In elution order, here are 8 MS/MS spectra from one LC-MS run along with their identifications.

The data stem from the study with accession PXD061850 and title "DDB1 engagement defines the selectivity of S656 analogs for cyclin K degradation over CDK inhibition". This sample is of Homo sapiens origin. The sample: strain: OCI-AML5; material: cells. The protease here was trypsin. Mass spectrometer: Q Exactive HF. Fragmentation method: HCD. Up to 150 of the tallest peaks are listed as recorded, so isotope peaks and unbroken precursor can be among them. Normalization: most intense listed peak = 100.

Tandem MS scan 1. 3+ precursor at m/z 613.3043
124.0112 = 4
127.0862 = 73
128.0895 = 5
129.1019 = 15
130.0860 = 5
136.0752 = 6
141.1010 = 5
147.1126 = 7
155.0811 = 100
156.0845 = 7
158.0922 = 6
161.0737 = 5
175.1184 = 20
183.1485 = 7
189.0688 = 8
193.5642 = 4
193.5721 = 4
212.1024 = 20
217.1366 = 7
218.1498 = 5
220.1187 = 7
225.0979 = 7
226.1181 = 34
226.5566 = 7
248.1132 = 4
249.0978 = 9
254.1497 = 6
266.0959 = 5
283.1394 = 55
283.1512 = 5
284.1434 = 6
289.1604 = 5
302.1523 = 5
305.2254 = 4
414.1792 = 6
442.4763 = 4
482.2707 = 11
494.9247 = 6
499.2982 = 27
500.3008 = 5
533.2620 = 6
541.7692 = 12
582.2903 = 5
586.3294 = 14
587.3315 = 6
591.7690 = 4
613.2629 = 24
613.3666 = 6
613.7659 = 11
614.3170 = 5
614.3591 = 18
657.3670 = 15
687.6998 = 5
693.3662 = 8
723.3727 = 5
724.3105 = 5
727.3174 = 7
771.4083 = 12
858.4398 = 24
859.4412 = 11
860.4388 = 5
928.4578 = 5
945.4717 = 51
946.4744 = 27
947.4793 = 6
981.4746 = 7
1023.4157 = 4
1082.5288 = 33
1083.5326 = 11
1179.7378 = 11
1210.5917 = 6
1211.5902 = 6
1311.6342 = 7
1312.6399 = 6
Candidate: (+26.02)-AGAGMITQHSSNASPINR, probability 90%
Theoretical neutral mass: 1836.8901 Da
Peak labels: 127.0862 (a2); 128.0895 (a2 iso1); 155.0811 (b2); 156.0845 (b2 iso1); 158.0922 (y1-NH3); 161.0737 (internal GM-CO); 175.1184 (y1); 189.0688 (internal GM); 225.0979 (internal HS); 226.1181 (b3); 283.1394 (b4); 284.1434 (b4 iso1); 289.1604 (y2); 302.1523 (internal GMI); 414.1792 (b5); 482.2707 (y4-NH3); 499.2982 (y4); 500.3008 (y4 iso1); 541.7692 (y10++); 586.3294 (y5); 587.3315 (y5 iso1); 657.3670 (y6); 771.4083 (y7); 858.4398 (y8); 859.4412 (y8 iso1); 860.4388 (y8 iso2); 945.4717 (y9); 946.4744 (y9 iso1); 947.4793 (y9 iso2); 1082.5288 (y10); 1083.5326 (y10 iso1); 1210.5917 (y11); 1211.5902 (y11 iso1); 1311.6342 (y12); 1312.6399 (y12 iso1)

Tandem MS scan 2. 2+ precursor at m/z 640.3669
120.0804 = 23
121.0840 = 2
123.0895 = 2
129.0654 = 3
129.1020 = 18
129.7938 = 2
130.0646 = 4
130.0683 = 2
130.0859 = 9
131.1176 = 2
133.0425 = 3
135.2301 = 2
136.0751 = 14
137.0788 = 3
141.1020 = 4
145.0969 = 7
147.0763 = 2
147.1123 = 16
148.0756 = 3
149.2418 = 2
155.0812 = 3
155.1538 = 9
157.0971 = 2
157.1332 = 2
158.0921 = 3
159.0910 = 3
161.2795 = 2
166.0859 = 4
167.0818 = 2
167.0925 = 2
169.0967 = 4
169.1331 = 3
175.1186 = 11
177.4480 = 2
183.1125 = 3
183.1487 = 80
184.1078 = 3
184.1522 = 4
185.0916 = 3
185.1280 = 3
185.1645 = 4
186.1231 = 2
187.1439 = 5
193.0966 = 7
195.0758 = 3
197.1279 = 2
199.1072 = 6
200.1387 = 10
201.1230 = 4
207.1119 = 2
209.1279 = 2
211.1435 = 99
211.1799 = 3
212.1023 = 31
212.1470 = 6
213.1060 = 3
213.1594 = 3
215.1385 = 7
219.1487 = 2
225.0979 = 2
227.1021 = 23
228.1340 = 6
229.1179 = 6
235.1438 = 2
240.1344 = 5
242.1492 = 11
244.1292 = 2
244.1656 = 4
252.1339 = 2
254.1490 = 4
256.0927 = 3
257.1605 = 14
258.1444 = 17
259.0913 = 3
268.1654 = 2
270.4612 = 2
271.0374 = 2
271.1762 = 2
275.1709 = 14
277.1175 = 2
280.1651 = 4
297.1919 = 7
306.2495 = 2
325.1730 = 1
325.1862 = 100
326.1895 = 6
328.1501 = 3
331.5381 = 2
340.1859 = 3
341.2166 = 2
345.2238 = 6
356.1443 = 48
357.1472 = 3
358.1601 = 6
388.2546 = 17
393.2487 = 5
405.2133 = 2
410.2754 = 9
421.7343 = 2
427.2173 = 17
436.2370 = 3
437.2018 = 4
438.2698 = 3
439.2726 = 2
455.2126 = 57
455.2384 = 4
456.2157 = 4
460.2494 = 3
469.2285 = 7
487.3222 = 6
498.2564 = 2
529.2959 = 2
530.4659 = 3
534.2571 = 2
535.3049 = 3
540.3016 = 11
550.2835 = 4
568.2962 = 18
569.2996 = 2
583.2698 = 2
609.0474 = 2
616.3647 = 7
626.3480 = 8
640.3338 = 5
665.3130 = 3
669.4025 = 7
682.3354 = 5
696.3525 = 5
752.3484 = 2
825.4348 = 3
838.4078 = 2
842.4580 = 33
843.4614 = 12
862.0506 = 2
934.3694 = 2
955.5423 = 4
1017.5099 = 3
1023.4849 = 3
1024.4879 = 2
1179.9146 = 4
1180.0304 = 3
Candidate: (+26.02)-LANLPEEVIQK, probability 90%
Theoretical neutral mass: 1278.7184 Da
Peak labels: 129.1020 (y1-H2O); 130.0859 (y1-NH3); 147.1123 (y1); 183.1487 (a2); 184.1522 (a2 iso1); 185.1645 (internal VI-CO); 199.1072 (internal PE-CO); 200.1387 (internal NL-CO); 201.1230 (internal EV-CO); 211.1435 (b2); 212.1470 (b2 iso1); 213.1594 (internal VI); 227.1021 (internal PE); 228.1340 (internal NL); 229.1179 (internal EV); 242.1492 (internal IQ); 257.1605 (y2-H2O); 258.1444 (y2-NH3); 259.0913 (internal EE); 275.1709 (y2); 297.1919 (a3); 325.1862 (b3); 326.1895 (b3 iso1); 340.1859 (internal LPE); 341.2166 (internal VIQ); 356.1443 (internal PEE); 357.1472 (internal PEE iso1); 358.1601 (internal EEV); 388.2546 (y3); 410.2754 (a4); 421.7343 (y7++); 438.2698 (b4); 455.2126 (internal PEEV); 456.2157 (internal PEEV iso1); 469.2285 (internal LPEE); 487.3222 (y4); 568.2962 (internal PEEVI); 569.2996 (internal PEEVI iso1); 616.3647 (y5); 696.3525 (internal PEEVIQ); 825.4348 (y7-NH3); 842.4580 (y7); 843.4614 (y7 iso1); 955.5423 (y8)

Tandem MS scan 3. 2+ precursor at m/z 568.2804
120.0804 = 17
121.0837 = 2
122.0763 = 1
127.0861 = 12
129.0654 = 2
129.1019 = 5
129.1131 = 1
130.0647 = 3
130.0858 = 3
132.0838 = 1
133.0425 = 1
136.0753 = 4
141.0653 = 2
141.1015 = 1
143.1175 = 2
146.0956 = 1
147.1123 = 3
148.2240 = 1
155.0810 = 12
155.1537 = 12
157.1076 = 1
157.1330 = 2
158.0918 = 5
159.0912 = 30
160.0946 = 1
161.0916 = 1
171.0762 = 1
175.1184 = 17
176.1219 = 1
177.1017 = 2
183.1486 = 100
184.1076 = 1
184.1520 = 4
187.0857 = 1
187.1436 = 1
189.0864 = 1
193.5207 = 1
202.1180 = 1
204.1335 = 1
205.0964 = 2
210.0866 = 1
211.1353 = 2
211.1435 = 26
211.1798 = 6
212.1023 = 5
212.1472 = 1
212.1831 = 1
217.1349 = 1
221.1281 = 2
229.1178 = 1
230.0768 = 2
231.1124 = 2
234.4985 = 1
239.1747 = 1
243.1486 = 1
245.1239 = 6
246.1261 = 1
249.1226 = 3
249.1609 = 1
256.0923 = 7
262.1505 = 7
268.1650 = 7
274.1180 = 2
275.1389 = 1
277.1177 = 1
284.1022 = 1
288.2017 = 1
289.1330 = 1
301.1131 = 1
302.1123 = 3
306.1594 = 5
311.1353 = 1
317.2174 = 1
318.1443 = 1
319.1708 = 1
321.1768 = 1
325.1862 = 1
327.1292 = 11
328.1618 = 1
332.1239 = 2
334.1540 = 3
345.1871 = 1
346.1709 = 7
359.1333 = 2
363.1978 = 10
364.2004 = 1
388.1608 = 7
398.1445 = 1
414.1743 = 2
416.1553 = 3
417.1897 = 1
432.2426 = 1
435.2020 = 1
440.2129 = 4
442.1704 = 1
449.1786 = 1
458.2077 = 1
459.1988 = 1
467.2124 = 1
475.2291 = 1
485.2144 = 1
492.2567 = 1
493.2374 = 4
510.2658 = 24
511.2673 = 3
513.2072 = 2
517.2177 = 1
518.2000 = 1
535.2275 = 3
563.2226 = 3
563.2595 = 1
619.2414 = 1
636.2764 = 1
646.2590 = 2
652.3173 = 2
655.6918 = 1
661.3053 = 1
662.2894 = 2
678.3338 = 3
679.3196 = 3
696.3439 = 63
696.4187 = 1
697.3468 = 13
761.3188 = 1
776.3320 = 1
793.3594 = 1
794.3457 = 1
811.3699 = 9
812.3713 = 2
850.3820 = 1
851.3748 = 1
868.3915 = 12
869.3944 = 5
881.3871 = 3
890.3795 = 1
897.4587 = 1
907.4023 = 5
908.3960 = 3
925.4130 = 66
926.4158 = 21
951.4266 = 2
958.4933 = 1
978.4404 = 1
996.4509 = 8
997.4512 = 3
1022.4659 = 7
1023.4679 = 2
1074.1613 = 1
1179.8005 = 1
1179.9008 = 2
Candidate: (+26.02)-LAGGDWFTSR, probability 90%
Theoretical neutral mass: 1134.5458 Da
Peak labels: 120.0804 (imm(F)); 121.0837 (imm(F) iso1); 129.0654 (internal AG); 129.1131 (imm(R)); 157.1076 (y1-H2O); 158.0918 (y1-NH3); 159.0912 (imm(W)); 160.0946 (imm(W) iso1); 161.0916 (internal TS-CO); 171.0762 (internal TS-H2O); 175.1184 (y1); 176.1219 (y1 iso1); 183.1486 (a2); 184.1520 (a2 iso1); 189.0864 (internal TS); 211.1435 (b2); 212.1472 (b2 iso1); 221.1281 (internal FT-CO); 230.0768 (internal GGD); 231.1124 (internal FT-H2O); 245.1239 (y2-NH3); 246.1261 (y2-NH3 iso1); 249.1226 (internal FT); 262.1505 (y2); 268.1650 (b3); 274.1180 (internal DW-CO); 301.1131 (internal AGGD); 302.1123 (internal DW); 306.1594 (internal WF-CO); 325.1862 (b4); 334.1540 (internal WF); 345.1871 (y3-H2O); 346.1709 (y3-NH3); 359.1333 (internal GDW); 363.1978 (y3); 364.2004 (y3 iso1); 416.1553 (internal GGDW); 417.1897 (internal WFT-H2O); 435.2020 (internal WFT); 440.2129 (b5); 449.1786 (internal DWF); 492.2567 (y4-H2O); 493.2374 (y4-NH3); 510.2658 (y4); 511.2673 (y4 iso1); 678.3338 (y5-H2O); 679.3196 (y5-NH3); 696.3439 (y5); 697.3468 (y5 iso1); 793.3594 (y6-H2O); 794.3457 (y6-NH3); 811.3699 (y6); 812.3713 (y6 iso1); 850.3820 (y7-H2O); 868.3915 (y7); 869.3944 (y7 iso1); 907.4023 (y8-H2O); 925.4130 (y8); 926.4158 (y8 iso1); 978.4404 (y9-H2O); 996.4509 (y9); 997.4512 (y9 iso1)

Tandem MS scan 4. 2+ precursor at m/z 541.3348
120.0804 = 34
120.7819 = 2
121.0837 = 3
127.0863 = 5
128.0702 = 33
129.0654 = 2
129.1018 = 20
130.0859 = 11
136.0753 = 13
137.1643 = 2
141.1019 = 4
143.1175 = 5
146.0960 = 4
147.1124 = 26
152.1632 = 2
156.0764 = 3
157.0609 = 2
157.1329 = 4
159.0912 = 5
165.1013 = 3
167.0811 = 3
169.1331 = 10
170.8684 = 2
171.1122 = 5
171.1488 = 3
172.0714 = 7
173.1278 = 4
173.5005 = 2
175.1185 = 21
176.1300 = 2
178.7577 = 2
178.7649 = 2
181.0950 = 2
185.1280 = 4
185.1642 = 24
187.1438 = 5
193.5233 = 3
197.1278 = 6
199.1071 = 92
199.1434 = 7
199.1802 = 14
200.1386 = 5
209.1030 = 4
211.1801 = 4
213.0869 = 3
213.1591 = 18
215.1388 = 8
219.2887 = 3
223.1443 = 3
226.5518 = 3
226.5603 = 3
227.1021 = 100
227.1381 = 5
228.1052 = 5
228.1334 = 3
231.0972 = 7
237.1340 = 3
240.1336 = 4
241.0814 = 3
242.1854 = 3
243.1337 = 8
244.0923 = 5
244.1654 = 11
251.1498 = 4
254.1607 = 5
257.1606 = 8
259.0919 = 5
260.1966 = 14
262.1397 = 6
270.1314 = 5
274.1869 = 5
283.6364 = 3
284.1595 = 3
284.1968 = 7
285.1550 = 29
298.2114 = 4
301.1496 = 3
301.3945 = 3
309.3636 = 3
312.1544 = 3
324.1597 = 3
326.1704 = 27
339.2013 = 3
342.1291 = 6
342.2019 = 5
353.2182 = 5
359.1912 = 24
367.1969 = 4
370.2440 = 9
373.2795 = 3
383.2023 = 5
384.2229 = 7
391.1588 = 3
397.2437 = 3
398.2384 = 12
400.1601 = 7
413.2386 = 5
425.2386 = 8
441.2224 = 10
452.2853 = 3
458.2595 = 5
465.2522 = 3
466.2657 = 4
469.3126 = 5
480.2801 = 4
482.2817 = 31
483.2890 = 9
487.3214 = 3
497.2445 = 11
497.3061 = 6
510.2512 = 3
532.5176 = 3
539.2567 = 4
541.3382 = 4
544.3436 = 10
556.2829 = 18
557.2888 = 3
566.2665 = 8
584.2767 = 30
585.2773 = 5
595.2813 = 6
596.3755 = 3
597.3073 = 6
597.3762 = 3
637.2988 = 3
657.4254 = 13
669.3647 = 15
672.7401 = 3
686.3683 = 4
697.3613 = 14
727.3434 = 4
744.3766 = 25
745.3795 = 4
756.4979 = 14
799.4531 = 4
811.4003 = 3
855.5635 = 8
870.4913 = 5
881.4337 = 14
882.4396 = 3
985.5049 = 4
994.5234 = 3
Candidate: (+26.02)-AEVVLGNIIK, probability 85%
Theoretical neutral mass: 1080.6543 Da
Peak labels: 129.1018 (y1-H2O); 130.0859 (y1-NH3); 147.1124 (y1); 199.1071 (a2); 227.1021 (b2); 228.1052 (b2 iso1); 242.1854 (y2-H2O); 260.1966 (y2); 285.1550 (internal LGN); 326.1704 (b3); 373.2795 (y3); 384.2229 (internal VLGN); 397.2437 (a4); 398.2384 (internal LGNI); 425.2386 (b4); 469.3126 (y4-H2O); 487.3214 (y4); 544.3436 (y5); 657.4254 (y6); 756.4979 (y7); 855.5635 (y8)

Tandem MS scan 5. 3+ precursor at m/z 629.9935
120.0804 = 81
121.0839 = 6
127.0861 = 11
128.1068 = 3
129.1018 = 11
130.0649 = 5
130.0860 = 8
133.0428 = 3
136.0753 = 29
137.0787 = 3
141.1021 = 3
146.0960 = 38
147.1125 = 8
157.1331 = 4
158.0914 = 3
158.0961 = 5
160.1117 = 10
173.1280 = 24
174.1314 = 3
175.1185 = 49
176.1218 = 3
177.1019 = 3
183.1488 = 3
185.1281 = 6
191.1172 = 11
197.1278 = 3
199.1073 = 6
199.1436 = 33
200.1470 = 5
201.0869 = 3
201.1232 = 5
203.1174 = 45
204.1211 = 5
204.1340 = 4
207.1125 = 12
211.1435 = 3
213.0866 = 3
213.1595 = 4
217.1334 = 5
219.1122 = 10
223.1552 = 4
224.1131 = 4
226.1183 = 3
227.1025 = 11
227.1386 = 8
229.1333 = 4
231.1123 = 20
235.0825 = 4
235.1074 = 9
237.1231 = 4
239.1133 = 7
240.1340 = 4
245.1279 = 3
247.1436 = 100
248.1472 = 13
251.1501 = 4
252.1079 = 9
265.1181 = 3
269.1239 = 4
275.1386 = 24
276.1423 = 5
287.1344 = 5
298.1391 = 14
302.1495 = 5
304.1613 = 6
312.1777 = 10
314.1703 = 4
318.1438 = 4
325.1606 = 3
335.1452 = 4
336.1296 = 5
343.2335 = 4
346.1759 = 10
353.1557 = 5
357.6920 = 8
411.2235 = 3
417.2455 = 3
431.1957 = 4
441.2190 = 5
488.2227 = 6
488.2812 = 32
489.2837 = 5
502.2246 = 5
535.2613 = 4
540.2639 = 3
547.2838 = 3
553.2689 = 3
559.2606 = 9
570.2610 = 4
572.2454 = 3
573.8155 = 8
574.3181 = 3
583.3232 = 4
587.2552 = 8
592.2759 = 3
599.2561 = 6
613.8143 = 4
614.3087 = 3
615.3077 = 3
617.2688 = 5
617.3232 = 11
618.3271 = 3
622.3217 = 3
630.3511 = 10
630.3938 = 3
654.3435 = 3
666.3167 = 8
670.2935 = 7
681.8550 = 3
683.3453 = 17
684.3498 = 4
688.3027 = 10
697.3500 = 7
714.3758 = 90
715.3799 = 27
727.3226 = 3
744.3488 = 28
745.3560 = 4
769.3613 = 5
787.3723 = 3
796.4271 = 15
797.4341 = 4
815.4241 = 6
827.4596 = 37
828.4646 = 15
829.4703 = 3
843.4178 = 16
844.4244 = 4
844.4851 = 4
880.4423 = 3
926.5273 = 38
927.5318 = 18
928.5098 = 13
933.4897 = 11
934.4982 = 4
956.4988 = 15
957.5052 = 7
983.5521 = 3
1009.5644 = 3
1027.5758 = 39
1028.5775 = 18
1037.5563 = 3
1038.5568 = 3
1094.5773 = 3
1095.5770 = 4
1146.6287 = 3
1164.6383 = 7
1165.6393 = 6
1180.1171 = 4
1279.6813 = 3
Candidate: (+26.02)-TFAYTNHTVLPEALER, probability 85%
Theoretical neutral mass: 1886.9527 Da
Peak labels: 120.0804 (imm(F)); 121.0839 (imm(F) iso1); 136.0753 (imm(Y)); 137.0787 (imm(Y) iso1); 157.1331 (internal AL-CO); 158.0914 (y1-NH3); 173.1280 (internal TV-CO); 174.1314 (internal TV-CO iso1); 175.1185 (y1); 176.1218 (y1 iso1); 183.1488 (internal LP-CO); 185.1281 (internal AL); 191.1172 (internal FA-CO); 199.1073 (internal PE-CO); 201.0869 (internal EA); 201.1232 (internal TV); 207.1125 (internal AY-CO); 211.1435 (internal LP); 213.1595 (internal VL); 219.1122 (internal FA); 224.1131 (internal NH-CO); 227.1025 (internal PE); 235.1074 (internal AY); 237.1231 (internal YT-CO); 239.1133 (internal HT); 247.1436 (a2); 248.1472 (a2 iso1); 252.1079 (internal NH); 265.1181 (internal YT); 275.1386 (b2); 276.1423 (b2 iso1); 287.1344 (y2-NH3); 298.1391 (internal PEA); 304.1613 (y2); 314.1703 (internal EAL); 335.1452 (internal TNH-H2O); 346.1759 (b3); 353.1557 (internal TNH); 357.6920 (y6++); 411.2235 (internal LPEA); 417.2455 (y3); 431.1957 (b7++); 488.2812 (y4); 489.2837 (y4 iso1); 540.2639 (internal PEALE); 573.8155 (y10-H2O++); 574.3181 (y10-H2O++ iso1); 592.2759 (b5-H2O); 617.3232 (y5); 618.3271 (y5 iso1); 681.8550 (y12-NH3++); 697.3500 (y6-NH3); 714.3758 (y6); 715.3799 (y6 iso1); 827.4596 (y7); 828.4646 (y7 iso1); 829.4703 (y7 iso2); 926.5273 (y8); 927.5318 (y8 iso1); 1009.5644 (y9-H2O); 1027.5758 (y9); 1028.5775 (y9 iso1); 1146.6287 (y10-H2O); 1164.6383 (y10); 1165.6393 (y10 iso1)

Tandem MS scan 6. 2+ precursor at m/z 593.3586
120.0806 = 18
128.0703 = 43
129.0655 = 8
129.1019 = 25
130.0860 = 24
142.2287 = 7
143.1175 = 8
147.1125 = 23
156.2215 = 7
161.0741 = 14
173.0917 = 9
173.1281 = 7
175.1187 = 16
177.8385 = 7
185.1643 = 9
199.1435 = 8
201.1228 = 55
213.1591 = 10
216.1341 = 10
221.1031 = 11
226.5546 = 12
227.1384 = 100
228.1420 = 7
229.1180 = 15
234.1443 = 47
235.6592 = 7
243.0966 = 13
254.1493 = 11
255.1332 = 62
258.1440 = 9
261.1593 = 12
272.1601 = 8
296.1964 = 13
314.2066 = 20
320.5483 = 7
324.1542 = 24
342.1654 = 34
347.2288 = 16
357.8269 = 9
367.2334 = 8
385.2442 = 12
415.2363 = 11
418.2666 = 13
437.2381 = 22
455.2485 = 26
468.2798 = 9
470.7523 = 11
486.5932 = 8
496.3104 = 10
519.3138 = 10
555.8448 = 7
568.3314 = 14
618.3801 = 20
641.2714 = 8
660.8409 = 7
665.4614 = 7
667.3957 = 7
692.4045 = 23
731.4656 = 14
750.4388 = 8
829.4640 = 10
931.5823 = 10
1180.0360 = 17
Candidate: (+26.02)-VESLLVTAISK, probability 90%
Theoretical neutral mass: 1184.7016 Da
Peak labels: 129.1019 (y1-H2O); 130.0860 (y1-NH3); 147.1125 (y1); 173.0917 (internal TA); 173.1281 (internal SL-CO); 185.1643 (internal LV-CO); 201.1228 (internal SL); 213.1591 (internal LV); 216.1341 (y2-H2O); 227.1384 (a2); 228.1420 (a2 iso1); 234.1443 (y2); 254.1493 (internal VTA-H2O); 255.1332 (b2); 272.1601 (internal VTA); 296.1964 (internal SLL-H2O); 314.2066 (internal SLL); 324.1542 (b3-H2O); 342.1654 (b3); 347.2288 (y3); 385.2442 (internal LVTA); 418.2666 (y4); 437.2381 (b4-H2O); 455.2485 (b4); 519.3138 (y5); 568.3314 (b5); 618.3801 (y6); 667.3957 (b6); 731.4656 (y7); 750.4388 (b7-H2O); 931.5823 (y9)

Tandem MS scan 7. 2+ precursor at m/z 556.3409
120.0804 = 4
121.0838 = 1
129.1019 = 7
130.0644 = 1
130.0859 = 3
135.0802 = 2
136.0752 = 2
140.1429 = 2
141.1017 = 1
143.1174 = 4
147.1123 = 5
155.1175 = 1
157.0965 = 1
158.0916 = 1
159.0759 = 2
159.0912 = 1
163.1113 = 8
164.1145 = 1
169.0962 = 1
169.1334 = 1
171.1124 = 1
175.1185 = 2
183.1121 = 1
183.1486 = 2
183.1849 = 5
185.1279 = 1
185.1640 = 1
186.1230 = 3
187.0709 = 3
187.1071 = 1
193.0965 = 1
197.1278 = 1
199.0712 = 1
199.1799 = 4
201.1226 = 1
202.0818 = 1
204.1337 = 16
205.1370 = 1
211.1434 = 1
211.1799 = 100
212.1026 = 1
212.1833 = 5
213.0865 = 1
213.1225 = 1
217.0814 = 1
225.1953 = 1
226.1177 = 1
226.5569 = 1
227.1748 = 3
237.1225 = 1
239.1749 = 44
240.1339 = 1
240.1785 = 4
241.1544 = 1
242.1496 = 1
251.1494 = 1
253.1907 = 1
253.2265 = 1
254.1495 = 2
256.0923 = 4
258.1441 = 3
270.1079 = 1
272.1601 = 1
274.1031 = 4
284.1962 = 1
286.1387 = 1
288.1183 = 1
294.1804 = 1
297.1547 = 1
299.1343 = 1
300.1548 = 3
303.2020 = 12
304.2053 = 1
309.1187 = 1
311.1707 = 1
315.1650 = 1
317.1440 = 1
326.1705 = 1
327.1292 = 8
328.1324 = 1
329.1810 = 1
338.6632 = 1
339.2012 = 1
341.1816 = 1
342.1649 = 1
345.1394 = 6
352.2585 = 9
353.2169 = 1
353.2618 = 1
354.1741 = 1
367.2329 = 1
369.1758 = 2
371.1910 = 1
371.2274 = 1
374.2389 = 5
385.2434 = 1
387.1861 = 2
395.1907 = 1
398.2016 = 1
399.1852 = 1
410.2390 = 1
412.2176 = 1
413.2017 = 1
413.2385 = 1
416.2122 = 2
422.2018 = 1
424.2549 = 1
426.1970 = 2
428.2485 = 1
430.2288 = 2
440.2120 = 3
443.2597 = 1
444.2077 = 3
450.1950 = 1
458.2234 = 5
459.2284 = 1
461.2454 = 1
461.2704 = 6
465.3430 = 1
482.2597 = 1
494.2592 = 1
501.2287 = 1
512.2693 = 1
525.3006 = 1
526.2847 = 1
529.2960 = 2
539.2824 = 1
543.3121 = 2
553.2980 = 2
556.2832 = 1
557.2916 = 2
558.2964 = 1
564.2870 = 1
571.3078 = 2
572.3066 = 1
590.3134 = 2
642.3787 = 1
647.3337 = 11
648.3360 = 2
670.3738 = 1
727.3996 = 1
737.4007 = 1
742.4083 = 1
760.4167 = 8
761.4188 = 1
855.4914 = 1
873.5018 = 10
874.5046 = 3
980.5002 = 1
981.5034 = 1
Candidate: (+26.02)-LVLLGESAVGK, probability 85%
Theoretical neutral mass: 1110.6649 Da
Peak labels: 129.1019 (y1-H2O); 130.0859 (y1-NH3); 143.1174 (internal LG-CO); 147.1123 (y1); 157.0965 (internal VG); 159.0759 (internal SA); 171.1124 (internal LG); 186.1230 (y2-H2O); 187.0709 (internal GE); 187.1071 (y2-NH3); 199.0712 (internal ES-H2O); 199.1799 (internal LL-CO); 204.1337 (y2); 205.1370 (y2 iso1); 211.1799 (a2); 212.1833 (a2 iso1); 217.0814 (internal ES); 227.1748 (internal LL); 239.1749 (b2); 240.1339 (internal SAV-H2O); 240.1785 (b2 iso1); 256.0923 (internal GES-H2O); 258.1441 (internal SAV); 270.1079 (internal ESA-H2O); 274.1031 (internal GES); 284.1962 (internal LLG); 288.1183 (internal ESA); 300.1548 (internal LGE); 303.2020 (y3); 304.2053 (y3 iso1); 315.1650 (y7-H2O++); 345.1394 (internal GESA); 352.2585 (b3); 353.2618 (b3 iso1); 374.2389 (y4); 387.1861 (internal LGES); 413.2385 (internal LLGE); 428.2485 (y9-H2O++); 443.2597 (y5-H2O); 461.2704 (y5); 465.3430 (b4); 590.3134 (y6); 647.3337 (y7); 648.3360 (y7 iso1); 742.4083 (y8-H2O); 760.4167 (y8); 761.4188 (y8 iso1); 855.4914 (y9-H2O); 873.5018 (y9); 874.5046 (y9 iso1)

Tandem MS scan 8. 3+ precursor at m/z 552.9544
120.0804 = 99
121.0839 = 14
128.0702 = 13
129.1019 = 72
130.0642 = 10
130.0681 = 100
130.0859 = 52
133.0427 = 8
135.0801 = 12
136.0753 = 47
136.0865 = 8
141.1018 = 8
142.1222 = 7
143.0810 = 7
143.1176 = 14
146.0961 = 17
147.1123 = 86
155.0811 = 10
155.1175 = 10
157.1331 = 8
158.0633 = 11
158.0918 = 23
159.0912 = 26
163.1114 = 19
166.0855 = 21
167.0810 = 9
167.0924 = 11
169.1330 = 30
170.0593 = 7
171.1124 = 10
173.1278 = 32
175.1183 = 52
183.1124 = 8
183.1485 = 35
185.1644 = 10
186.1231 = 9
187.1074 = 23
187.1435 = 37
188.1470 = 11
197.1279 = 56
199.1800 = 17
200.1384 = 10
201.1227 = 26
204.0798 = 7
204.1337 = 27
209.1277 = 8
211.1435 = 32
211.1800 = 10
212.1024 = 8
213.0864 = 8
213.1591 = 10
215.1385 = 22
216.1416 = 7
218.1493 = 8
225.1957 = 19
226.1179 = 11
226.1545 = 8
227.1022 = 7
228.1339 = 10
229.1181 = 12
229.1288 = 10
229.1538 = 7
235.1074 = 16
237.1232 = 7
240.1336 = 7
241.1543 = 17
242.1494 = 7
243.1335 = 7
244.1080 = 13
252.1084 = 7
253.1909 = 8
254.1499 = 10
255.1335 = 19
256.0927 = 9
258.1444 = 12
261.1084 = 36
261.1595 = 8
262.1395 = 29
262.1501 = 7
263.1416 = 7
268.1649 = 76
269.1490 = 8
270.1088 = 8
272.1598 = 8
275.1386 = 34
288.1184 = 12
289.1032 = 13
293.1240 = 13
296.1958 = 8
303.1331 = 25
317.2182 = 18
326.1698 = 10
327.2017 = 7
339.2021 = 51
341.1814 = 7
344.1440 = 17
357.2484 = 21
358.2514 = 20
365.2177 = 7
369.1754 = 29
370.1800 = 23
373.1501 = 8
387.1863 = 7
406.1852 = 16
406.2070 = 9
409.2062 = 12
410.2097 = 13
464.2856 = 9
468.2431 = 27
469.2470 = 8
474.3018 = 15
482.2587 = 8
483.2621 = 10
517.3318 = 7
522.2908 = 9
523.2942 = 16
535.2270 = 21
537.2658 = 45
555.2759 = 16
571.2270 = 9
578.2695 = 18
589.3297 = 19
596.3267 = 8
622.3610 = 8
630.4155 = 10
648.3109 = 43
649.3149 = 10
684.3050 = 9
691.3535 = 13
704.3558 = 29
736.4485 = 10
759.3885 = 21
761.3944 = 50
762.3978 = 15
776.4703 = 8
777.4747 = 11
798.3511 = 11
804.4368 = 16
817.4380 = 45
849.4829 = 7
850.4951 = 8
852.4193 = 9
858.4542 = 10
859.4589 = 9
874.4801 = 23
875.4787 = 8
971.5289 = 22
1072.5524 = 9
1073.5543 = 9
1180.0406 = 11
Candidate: (+26.02)-VAAAESMPLLLEC(+57.02)AR, probability 90%
Theoretical neutral mass: 1655.8375 Da
Peak labels: 133.0427 (imm(C(cam))); 158.0918 (y1-NH3); 169.1330 (a2); 175.1183 (y1); 197.1279 (b2); 229.1288 (y2-NH3); 268.1649 (b3); 270.1088 (internal AES-H2O); 288.1184 (internal AES); 339.2021 (b4); 406.1852 (y3); 468.2431 (b5); 469.2470 (b5 iso1); 535.2270 (y4); 537.2658 (b6-H2O); 555.2759 (b6); 648.3109 (y5); 649.3149 (y5 iso1); 761.3944 (y6); 762.3978 (y6 iso1); 874.4801 (y7); 875.4787 (y7 iso1); 971.5289 (y8)